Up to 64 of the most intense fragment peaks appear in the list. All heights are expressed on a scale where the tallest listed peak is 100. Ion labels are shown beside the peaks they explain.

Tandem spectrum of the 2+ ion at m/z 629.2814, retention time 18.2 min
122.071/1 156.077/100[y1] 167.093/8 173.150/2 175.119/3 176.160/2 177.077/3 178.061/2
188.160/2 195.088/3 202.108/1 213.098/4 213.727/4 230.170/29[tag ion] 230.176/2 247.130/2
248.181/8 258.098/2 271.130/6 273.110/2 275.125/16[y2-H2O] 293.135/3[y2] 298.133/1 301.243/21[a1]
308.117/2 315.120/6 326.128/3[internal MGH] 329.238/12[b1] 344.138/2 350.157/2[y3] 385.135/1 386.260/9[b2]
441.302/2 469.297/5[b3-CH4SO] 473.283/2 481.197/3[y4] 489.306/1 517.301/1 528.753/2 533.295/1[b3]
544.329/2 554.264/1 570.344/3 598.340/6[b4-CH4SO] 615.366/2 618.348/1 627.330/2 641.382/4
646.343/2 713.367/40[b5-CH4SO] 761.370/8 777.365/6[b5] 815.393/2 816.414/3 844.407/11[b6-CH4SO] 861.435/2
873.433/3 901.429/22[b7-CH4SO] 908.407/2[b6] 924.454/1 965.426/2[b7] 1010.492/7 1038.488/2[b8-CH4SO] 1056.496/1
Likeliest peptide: [TMT6plex]-VGM[Oxidation]EDMGHH, possible; else [TMT6plex]-VGMEDM[Oxidation]GHH, possible
These differ only in where the modification sits.
Protein's organism: Mus musculus

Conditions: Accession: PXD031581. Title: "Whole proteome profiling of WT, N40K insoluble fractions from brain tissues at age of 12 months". Species of origin: Mus musculus. Protein cleavage by trypsin. Mass spectrometer: Q Exactive HF. Fragmentation method: HCD.